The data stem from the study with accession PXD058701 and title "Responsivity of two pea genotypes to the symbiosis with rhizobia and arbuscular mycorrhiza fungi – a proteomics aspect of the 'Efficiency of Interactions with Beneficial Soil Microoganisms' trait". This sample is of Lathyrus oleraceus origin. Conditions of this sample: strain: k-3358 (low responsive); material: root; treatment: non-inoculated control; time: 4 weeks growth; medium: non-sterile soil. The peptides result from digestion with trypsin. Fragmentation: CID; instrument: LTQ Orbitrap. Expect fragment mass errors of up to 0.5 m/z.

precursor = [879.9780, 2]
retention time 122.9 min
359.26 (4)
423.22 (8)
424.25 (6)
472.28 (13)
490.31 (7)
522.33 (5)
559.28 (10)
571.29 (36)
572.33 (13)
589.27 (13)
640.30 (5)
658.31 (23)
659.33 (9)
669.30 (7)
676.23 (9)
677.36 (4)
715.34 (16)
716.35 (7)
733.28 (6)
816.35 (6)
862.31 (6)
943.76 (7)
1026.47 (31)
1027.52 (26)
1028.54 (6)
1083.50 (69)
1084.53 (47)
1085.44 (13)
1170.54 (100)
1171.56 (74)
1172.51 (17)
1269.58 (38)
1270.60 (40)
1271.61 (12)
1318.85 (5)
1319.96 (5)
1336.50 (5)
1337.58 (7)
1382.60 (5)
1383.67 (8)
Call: FGTALVSGPIFFVFEK
Confidence in the match: 99%
Modifications: none
Calculated mass: 1757.9392 Da
Precursor error: +1.3 ppm
Matched intensity: 75%
Measured neutral mass: 1757.941 Da
What each peak is:
359.26 (4) unknown
423.22 (8) y3
424.25 (6) unknown
472.28 (13) b5-H2O
490.31 (7) b5
522.33 (5) y4
559.28 (10) unknown
571.29 (36) b6-H2O
572.33 (13) b6-H2O M+1
589.27 (13) b6
640.30 (5) unknown
658.31 (23) b7-H2O
659.33 (9) b7-H2O M+1
669.30 (7) y5
676.23 (9) b7
677.36 (4) b7 M+1
715.34 (16) b8-H2O
716.35 (7) b8-H2O M+1
733.28 (6) b8
816.35 (6) y6
862.31 (6) unknown
943.76 (7) unknown
1026.47 (31) y8
1027.52 (26) unknown
1028.54 (6) unknown
1083.50 (69) y9
1084.53 (47) y9 M+1
1085.44 (13) unknown
1170.54 (100) y10
1171.56 (74) y10 M+1
1172.51 (17) unknown
1269.58 (38) y11
1270.60 (40) unknown
1271.61 (12) unknown
1318.85 (5) unknown
1319.96 (5) unknown
1336.50 (5) unknown
1337.58 (7) unknown
1382.60 (5) y12
1383.67 (8) unknown